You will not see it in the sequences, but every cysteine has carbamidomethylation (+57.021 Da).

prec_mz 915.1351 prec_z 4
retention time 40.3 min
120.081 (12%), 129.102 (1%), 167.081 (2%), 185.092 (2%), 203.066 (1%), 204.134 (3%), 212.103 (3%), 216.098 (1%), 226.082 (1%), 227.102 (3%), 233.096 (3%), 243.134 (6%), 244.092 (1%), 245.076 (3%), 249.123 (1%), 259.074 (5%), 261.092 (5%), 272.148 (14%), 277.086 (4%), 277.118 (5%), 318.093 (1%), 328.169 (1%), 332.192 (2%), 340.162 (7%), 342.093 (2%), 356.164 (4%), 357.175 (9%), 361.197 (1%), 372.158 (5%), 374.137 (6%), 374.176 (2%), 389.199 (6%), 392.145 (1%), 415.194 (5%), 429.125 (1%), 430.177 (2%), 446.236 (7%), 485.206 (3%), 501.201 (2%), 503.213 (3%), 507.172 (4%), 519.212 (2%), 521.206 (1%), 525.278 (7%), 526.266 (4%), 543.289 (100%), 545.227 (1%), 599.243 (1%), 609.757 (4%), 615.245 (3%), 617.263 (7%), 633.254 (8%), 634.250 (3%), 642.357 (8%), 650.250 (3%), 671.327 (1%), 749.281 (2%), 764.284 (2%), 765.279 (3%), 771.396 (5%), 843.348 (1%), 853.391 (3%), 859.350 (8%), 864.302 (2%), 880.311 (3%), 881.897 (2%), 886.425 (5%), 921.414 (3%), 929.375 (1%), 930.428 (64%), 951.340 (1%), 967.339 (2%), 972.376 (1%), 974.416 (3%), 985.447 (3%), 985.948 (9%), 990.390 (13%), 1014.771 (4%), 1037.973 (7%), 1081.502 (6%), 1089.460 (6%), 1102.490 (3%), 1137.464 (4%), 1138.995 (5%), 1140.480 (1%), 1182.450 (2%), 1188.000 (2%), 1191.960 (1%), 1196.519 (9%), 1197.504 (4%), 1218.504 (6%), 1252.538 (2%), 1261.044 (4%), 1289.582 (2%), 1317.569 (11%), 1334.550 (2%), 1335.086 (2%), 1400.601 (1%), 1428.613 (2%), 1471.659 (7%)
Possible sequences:
- EM[Oxidation]LENPEMFEDDSSQPGPHPNASSEDEVPGGQGK (confidence 0.98)
PTMs: oxidation on M2
Calculated monoisotopic mass: 3656.5155 Da
Explained intensity: 75%
Bonds covered: 21 of 33
Organism: Homo sapiens
Order not shown by the fragments: E1-M2, L3-E4, P6-E7, D12-S13, S14-Q15, P18-H19, P20-S23, S24-E25, G33-K34
Interpreted peaks: imm F (120.081); y1-H2O (129.102); int(DS) (203.066); y2 (204.134); int(NP) (212.103); int(SQ) (216.098); int(EN-H2O) (226.082); int(PE) (227.102); int(EM-CO) (233.096); int(LE) (243.134); int(EN) (244.092); int(ED) (245.076); int(FE-CO) (249.123); b2-H2O (259.074); int(EM) (261.092); y6²⁺ (272.148); b2 (277.086); int(FE) (277.118); int(DDS) (318.093); y3 (332.192); int(PGGQ) (340.162); int(LEN) (357.175); b3-H2O (372.158); int(FED-H2O) (374.137); int(FED) (392.145); y5 (446.236); b4-H2O (501.201); int(FEDD) (507.172); b4 (519.212); y6-NH3 (526.266); y6 (543.289); b5-H2O (615.245); b5 (633.254); int(PEMFE) (634.250); y7 (642.357); int(PEMFED) (749.281); y8 (771.396); y17²⁺ (853.391); b7 (859.350); y18²⁺ (881.897); y9 (886.425); y19²⁺ (930.428); b8-H2O (972.376); y20-H2O²⁺ (985.447); y20-NH3²⁺ (985.948); b8 (990.390); y21²⁺ (1037.973); y11 (1102.490); b9 (1137.464); y23²⁺ (1138.995); y24-NH3²⁺ (1188.000); y24²⁺ (1196.519); y25²⁺ (1261.044); y15 (1471.659)

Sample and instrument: Sample organism: Homo sapiens. enzyme=trypsin. How were the ions fragmented? By HCD.